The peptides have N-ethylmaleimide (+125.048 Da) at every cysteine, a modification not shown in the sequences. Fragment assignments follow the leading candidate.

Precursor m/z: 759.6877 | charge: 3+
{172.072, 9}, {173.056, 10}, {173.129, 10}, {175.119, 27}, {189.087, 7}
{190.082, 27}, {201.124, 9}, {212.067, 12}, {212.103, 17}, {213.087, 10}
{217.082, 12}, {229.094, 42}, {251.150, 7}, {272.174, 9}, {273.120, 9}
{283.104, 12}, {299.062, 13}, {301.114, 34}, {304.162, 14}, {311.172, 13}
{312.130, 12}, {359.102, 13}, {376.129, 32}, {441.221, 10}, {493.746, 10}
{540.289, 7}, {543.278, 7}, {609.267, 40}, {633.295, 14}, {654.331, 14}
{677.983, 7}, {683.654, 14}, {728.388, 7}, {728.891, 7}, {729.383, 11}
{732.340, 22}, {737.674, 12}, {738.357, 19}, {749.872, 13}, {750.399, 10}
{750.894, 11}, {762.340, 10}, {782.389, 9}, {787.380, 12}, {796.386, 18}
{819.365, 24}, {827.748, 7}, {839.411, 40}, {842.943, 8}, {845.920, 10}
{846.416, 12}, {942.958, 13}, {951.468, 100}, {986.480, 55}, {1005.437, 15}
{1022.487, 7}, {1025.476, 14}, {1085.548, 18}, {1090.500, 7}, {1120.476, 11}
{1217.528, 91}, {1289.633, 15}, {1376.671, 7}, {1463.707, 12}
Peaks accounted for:
  175.119 y1
  304.162 y2
  441.221 y3
  540.289 y4
  654.331 y5
  782.389 y6
  839.411 y7
  986.480 y8
  493.746 y8^2+
  1085.548 y9
  543.278 y9^2+
  1289.633 y11
  1376.671 y12
  1463.707 y13
  796.386 y14^2+
  845.920 y15^2+
  951.468 y17^2+
  229.094 b2
  376.129 b3
  787.380 y14-18^2+
  942.958 y17-17^2+
  212.067 b2-17
  312.130 b3-64
  359.102 b3-17
  738.357 parent-64^3+
  212.103 int PN
  311.172 int PNV
  846.416 y15^2+ M+1
Proposed peptide: NNM[Oxidation]PNVQSSGFVFGQNVHER (confidence 0.99)
Modified residues: oxidation on M3
Mass error: +0.9 ppm
Explained intensity: 51%
Backbone bonds with an ion: 16 of 19
Organism: Drosophila melanogaster
Observed mass: 2276.041 Da

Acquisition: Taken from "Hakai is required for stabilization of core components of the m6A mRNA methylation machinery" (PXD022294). The origin of the sample is Drosophila melanogaster. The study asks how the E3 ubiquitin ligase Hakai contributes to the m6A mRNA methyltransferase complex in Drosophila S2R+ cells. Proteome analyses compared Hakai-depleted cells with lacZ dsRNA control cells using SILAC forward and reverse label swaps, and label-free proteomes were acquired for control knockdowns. Experimental condition: strain: S2R+; material: cells; genotype: control knockdown (lacZ dsRNA). Peptides were generated by digestion with trypsin. Recorded with HCD fragmentation (instrument: Q Exactive Plus).